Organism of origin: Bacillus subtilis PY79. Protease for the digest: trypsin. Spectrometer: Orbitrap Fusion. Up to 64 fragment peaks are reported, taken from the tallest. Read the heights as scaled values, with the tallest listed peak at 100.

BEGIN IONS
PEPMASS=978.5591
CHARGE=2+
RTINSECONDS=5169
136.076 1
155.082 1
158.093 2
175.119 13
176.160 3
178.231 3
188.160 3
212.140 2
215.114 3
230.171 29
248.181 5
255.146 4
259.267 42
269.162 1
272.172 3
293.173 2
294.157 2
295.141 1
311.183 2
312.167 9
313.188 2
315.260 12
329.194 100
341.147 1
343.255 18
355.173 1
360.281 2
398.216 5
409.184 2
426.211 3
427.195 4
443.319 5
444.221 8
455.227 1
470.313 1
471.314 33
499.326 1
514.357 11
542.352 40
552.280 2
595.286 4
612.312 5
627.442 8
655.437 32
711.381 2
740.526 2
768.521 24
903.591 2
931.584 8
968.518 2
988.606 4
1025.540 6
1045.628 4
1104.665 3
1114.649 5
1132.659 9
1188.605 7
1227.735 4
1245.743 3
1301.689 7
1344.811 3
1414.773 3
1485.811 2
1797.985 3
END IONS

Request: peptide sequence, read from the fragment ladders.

The precursor appears at m/z 978.5591 with charge 2+; its neutral mass is 1955.104 Da.

y series | from C-terminus | start H2O + H+ (19.018):
y1 175.119: +156.101 = R
y2 272.172: +97.053 = P
y3 329.194: +57.022 = G
y4 444.221: +115.027 = maybe D
y6 612.312: +168.091 = a gap (could be A + P, in either order)
y7 711.381: +99.069 = V
y(n) 968.518: +257.137 = a gap (could be R + T, in either order)
y(n) 1025.540: +57.022 = G
y(n) 1188.605: +163.065 = Y
y(n) 1301.689: +113.084 = L/I
y(n) 1414.773: +113.084 = L/I
y(n) 1485.811: +71.038 = A
Remainder from the last y ion to MH+: 470.30 = a gap (could be L/I + Q, after taking off the terminal +229.16, in either order)

b series, N-terminal end first, starting from the mass of a proton (1.007):
b1 343.255: +342.248 = L/I with the terminal +229.16
b2 471.314: +128.059 = Q
b3 542.352: +71.038 = A
b4 655.437: +113.085 = L/I
b5 768.521: +113.084 = L/I
b6 931.584: +163.063 = Y
b7 988.606: +57.022 = G
b8 1045.628: +57.022 = G
b9 1132.659: +87.031 = S
b10 1245.743: +113.084 = L/I
b11 1344.811: +99.068 = V

The steps fix [+229.1629]-LQALLYGGSLV[168.091 Da][115.027 Da]GPR, where a mass stands for residues that they leave open. L stands for leucine or isoleucine, which have the same mass.

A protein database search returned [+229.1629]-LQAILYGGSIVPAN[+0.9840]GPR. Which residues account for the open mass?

The gap of 168.091 is PA, calculated 168.090.
The gap of 115.027 is N[+0.9840], calculated 115.027.
The whole peptide comes to 1955.104 Da, against 1955.104 measured.

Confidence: 99%
Assignments:
immonium Y	136.076
internal-GP	155.082
y1-NH3	158.093
y1	175.119
cleaved tag	230.171
y2-NH3	255.146
y2	272.172
y3-H2O	311.183
y3-NH3	312.167
internal-QAI	313.188
a1	315.260
y3	329.194
internal-PAN[+0.9840]G	341.147
b1	343.255
y4-H2O	426.211
y4-NH3	427.195
a2	443.319
y4	444.221
b2	471.314
a3	514.357
b3	542.352
y6-NH3	595.286
y6	612.312
a4	627.442
b4	655.437
y7	711.381
a5	740.526
b5	768.521
a6	903.591
b6	931.584
y10	968.518
b7	988.606
y11	1025.540
b8	1045.628
a9	1104.665
b9-H2O	1114.649
b9	1132.659
y12	1188.605
b10-H2O	1227.735
b10	1245.743
y13	1301.689
b11	1344.811
y14	1414.773
y15	1485.811